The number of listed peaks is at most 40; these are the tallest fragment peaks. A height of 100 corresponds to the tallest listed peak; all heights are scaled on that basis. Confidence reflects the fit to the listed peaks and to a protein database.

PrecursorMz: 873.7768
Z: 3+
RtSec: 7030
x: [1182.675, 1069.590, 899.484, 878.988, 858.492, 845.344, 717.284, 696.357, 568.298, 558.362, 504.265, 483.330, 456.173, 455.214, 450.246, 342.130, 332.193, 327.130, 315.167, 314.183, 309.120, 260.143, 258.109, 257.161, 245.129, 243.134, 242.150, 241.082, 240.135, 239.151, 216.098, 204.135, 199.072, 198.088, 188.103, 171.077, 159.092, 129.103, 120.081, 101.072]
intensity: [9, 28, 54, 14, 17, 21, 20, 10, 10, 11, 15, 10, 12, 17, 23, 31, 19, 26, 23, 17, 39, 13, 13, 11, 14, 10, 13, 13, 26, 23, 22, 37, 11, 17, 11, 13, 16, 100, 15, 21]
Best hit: QSQENFEPFMKAIGLPEDLIQKG
Probability correct: 0.90
Theoretical neutral mass: 2618.3050 Da; Matched intensity: 69%; Bond coverage: 8 of 22; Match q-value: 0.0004; Source protein: Fatty acid-binding protein, liver (Fabp1, P12710); Observed mass: 2618.309 Da; Stretches of unproven order: Q1-S2, Q3-E7, P8-A12, G14-L15, P16-D18, K22-G23
What each peak is: a1 = 101.072, immonium F = 120.081, a2 = 188.103, b2-H2O = 198.088, b2-NH3 = 199.072, y2 = 204.135, b2 = 216.098, IQ internal = 242.150, PF internal = 245.129, QK internal = 257.161, QE internal = 258.109, MK internal = 260.143, y3-H2O = 314.183, y3-NH3 = 315.167, b3-NH3 = 327.130, y3 = 332.193, PED internal = 342.130, y8^2 = 450.246, LPED internal = 455.214, b4-NH3 = 456.173, LIQK internal = 483.330, PFMK internal = 504.265, y5 = 558.362, PEDLI internal = 568.298, PEDLIQ internal = 696.357, b6-NH3 = 717.284, b7-H2O = 845.344, y16^2 = 878.988, y8 = 899.484, y10 = 1069.590, y11 = 1182.675

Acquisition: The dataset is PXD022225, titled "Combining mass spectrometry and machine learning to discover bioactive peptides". The sample was taken from Mus musculus. Note that the peptides were measured with no protease digestion. The data were collected using HCD fragmentation.